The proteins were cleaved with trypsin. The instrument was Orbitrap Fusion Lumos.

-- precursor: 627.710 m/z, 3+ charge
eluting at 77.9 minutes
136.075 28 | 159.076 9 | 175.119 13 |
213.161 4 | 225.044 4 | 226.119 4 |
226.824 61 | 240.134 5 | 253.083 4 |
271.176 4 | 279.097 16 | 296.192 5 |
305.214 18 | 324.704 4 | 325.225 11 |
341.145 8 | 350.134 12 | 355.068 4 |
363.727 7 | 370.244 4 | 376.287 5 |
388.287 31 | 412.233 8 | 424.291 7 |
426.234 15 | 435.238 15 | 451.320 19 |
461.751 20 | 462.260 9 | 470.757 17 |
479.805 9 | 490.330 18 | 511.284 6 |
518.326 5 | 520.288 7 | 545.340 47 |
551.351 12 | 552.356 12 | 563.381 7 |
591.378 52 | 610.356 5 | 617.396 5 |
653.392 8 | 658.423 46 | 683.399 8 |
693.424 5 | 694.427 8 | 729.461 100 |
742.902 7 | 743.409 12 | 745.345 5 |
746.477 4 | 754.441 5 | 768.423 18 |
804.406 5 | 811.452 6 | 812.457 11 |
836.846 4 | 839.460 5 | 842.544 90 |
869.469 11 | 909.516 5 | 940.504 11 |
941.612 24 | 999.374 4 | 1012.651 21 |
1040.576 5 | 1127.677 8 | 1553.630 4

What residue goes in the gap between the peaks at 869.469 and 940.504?
Gap of 71.035 observed, consistent with residue mass 71.037 for alanine (A).

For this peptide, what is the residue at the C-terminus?
R, arginine.

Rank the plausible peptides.
TGK(+304.21)YDAVIALGTVIR - 99%

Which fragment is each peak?
136.075  immonium Y
159.076  b2
175.119  y1
213.161  internal VI
271.176  y2-NH3
279.097  internal YD
296.192  b3(2+)
305.214  cleaved tag
350.134  internal YDA
370.244  y3-NH3
426.234  b5-H2O(2+)
435.238  b5(2+)
461.751  b6-H2O(2+)
470.757  b6(2+)
490.330  internal GK(+304.21)
511.284  b7-H2O(2+)
520.288  b7(2+)
545.340  y5
563.381  a3
591.378  b3
653.392  internal GK(+304.21)Y
658.423  y6
729.461  y7
754.441  b4
768.423  internal GK(+304.21)YD
842.544  y8
869.469  b5
940.504  b6
941.612  y9
1012.651  y10
1127.677  y11

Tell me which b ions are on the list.
b2, b3, b4, b5, b6 and b7.

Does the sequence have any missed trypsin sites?
Missed cleavage count: 1; located after K3.

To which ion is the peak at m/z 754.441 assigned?
That peak, m/z 754.441, is b4: the first 4 residues (TGKY), charge 1+.

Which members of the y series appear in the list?
y1, y5, y6, y7, y8, y9, y10 and y11.